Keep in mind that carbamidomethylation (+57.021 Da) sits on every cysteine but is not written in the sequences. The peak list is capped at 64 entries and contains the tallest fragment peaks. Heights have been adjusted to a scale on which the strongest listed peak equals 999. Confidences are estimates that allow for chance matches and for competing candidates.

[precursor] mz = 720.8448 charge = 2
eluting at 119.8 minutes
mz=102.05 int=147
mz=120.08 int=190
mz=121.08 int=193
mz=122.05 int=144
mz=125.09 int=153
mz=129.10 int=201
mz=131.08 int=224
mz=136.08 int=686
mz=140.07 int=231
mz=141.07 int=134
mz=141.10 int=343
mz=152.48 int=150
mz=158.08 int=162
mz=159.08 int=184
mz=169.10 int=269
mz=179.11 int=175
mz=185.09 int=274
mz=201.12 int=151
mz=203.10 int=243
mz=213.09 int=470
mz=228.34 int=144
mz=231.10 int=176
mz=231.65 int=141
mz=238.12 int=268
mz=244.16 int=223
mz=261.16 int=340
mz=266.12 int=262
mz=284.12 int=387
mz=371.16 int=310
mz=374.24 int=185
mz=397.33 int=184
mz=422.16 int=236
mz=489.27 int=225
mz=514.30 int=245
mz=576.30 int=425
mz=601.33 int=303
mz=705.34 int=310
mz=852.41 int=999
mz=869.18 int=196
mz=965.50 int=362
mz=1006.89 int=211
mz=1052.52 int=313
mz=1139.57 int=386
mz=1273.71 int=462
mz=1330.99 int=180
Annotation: 261.16 [y(2) +NK] | 374.24 [y(3) +I] | 489.27 [y(4) +D] | 576.30 [y(5) +S] | 705.34 [y(6) +E] | 852.41 [y(7) +F] | 965.50 [y(8) +I] | 1052.52 [y(9) +S] | 1139.57 [y(10) +S] | 231.10 [b(2) +ET] | 129.10 [y(1)-18] | 213.09 [b(2)-18] | 284.12 [b(3)-18] | 371.16 [b(4)-18] | 102.05 [a(1)] | 203.10 [a(2)] | 131.08 [int AS-28] | 141.07 [int AS-18] | 159.08 [int AS] | 201.12 [int SI] | 120.08 [F immonium]
Candidates:
* ETASSIFESDINK | 0.99
Mods: none; Elemental formula: C61H97N15O25; Calculated monoisotopic mass: 1439.6780 Da; Error: -2.1 ppm; Cleavages seen: 10 of 12; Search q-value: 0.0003; Protein: Protein disulfide-isomerase (LOC112288618, Q8LSK4); Protein positions: 242-254; Species: Physcomitrium patens; Measured neutral mass: 1439.675 Da; Order not shown by the fragments: E1-T2, N12-K13

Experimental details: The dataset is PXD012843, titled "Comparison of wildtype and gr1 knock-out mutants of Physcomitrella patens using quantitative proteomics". Taxon: Physcomitrium patens. Experimental condition: material: protonema; treatment: high light; time: 1 h; mixed genotypes: wild type background (plastid roGFP2 sensor line) and gr1 knockout. Digest: trypsin. Note that the data were acquired on Q Exactive with HCD fragmentation.